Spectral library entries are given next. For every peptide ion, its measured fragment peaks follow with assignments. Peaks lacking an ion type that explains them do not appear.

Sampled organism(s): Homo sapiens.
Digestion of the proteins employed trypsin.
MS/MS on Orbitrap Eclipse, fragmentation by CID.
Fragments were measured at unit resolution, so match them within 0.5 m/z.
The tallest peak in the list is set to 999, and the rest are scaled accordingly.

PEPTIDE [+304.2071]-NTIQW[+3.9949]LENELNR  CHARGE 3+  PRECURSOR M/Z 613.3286
289.2 : 224 <y2> / 402.3 : 299 <y3> / 502.3 : 151 <b2-H2O> / 520.3 : 671 <b2> / 521.4 : 244 <b2 13C> / 524.1 : 144 <b6-H2O++> / 531.2 : 255 <y4> / 532.7 : 364 <b6++> / 539.6 : 334 <y8++> / 597.6 : 270 <b7++>
603.6 : 455 <y9++> / 633.4 : 833 <b3> / 645.4 : 451 <y5> / 710.2 : 164 <b9-H2O++ or y11++> / 744.5 : 157 <b4-NH3> / 761.5 : 413 <b4> / 774.4 : 844 <y6> / 775.6 : 999 <b10++> / 887.5 : 211 <y7>
Posterior probability: 90%

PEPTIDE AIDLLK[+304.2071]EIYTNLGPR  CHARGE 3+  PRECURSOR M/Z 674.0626
544.2 : 498 <b7++> / 601.2 : 999 <b8++> / 748.0 : 157 <y10++> / 820.4 : 890 <y7> / 821.5 : 605 <y7 13C> / 847.0 : 182 <b12++> / 875.5 : 150 <b13++> / 933.7 : 130 <y8> / 1062.6 : 89 <y9>
Posterior probability: 99%